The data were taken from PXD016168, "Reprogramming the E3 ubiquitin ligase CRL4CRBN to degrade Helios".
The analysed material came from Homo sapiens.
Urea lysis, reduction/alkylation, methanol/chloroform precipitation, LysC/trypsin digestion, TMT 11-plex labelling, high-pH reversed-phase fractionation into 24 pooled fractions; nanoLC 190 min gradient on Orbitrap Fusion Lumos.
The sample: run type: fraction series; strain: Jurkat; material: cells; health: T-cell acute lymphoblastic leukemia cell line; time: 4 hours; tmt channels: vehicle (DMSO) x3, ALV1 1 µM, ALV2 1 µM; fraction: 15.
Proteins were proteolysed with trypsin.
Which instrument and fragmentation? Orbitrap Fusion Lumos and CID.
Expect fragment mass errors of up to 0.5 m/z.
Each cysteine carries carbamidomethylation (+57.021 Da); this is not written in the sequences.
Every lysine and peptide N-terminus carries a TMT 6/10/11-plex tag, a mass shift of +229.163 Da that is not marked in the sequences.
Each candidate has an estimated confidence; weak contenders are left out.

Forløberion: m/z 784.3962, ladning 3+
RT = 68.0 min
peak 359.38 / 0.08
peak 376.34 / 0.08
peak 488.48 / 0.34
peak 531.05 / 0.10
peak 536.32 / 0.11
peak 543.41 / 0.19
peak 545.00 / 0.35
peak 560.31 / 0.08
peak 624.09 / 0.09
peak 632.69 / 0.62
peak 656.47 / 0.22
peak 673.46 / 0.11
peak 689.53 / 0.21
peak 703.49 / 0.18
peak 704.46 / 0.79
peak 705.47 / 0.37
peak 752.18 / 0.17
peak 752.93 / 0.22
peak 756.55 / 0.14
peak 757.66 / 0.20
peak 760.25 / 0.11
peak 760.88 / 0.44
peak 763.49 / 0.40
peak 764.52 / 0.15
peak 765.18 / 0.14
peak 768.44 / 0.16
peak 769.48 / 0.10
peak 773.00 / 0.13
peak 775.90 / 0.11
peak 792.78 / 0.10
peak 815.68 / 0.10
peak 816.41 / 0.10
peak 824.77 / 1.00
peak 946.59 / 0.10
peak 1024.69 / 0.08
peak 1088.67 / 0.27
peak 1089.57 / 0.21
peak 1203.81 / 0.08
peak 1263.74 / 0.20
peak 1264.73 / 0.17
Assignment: GGHM[+15.9949]SLM[+15.9949]LPGYNQPACK 0.90
Modifications: oxidation on M4 and oxidation on M7; Molecular formula: C95[13C]8H165N25[15N]2O29S3; Monoisotopic mass: 2350.1638 Da; Precursor mass error: +1.3 ppm; Share of listed intensity explained: 56%; Bond coverage: 7 of 16; Protein: WD repeat-containing protein 7 (WDR7, Q9Y4E6); Taxon: Homo sapiens; Neutral mass: 2350.167 Da; Residues whose order the peaks leave open: G1-M7, P9-Y11, P14-A15
Peak annotations: 359.38 [y_1-NH3]; 376.34 [y_1]; 488.48 [b_7^2]; 536.32 [y_2]; 545.00 [b_8^2]; 632.69 [y_9^2]; 703.49 [b_11^2]; 704.46 [y_4]; 705.47 [y_4+i]; 760.25 [b_12^2]; 824.77 [b_13^2]; 946.59 [y_6]; 1088.67 [b_8]; 1089.57 [b_8+i]; 1263.74 [y_9]; 1264.73 [y_9+i]